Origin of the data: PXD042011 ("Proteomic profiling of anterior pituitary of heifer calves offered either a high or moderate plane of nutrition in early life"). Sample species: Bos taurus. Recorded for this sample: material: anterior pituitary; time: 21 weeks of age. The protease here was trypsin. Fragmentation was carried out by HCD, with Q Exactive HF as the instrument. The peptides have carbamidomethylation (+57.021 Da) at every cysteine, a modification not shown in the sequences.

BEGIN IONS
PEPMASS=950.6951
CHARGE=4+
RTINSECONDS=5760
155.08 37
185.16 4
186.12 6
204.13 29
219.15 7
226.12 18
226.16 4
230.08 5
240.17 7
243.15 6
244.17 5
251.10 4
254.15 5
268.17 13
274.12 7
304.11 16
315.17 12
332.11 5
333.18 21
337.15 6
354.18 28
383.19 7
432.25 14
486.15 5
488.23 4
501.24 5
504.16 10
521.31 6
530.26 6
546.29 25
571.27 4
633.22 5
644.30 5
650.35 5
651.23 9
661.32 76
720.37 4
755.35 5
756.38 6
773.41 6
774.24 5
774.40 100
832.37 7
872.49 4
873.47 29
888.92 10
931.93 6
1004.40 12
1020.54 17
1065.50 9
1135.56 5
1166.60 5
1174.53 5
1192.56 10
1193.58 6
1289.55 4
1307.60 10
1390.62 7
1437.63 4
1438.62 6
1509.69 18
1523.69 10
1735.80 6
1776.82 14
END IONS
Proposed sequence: GPLPGVEFVLEHDGEEAPQQFSEDGDFVIN(deam)NVEGK, probability 0.95
Error: -0.6 ppm | Backbone bonds with an ion: 17 of 34 | Source protein: Immunoglobulin superfamily member 1 (IGSF1, A0AAA9SNC4) | Protein's organism: Bos taurus | Order not shown by the fragments: G1-P2, P4-V6, F8-A17, P18-Q20, S22-E23, D24-G25, G34-K35
Peak assignments:
155.08  b2
186.12  y2-H2O
204.13  y2
226.12  int PQ
230.08  int N(deam)N
240.17  a3
254.15  int PGV
268.17  b3
315.17  y3-H2O
332.11  int SED
333.18  y3
354.18  int PQQ
383.19  int PGVE
432.25  y4
521.31  b6
530.26  int PGVEF
546.29  y5
644.30  y6-NH3
650.35  b7
661.32  y6
756.38  y7-H2O
774.40  y7
873.47  y8
888.92  b17(2+)
1020.54  y9
1065.50  b20(2+)
1135.56  y10
1307.60  y12
1390.62  b26(2+)
1523.69  y14
1776.82  b17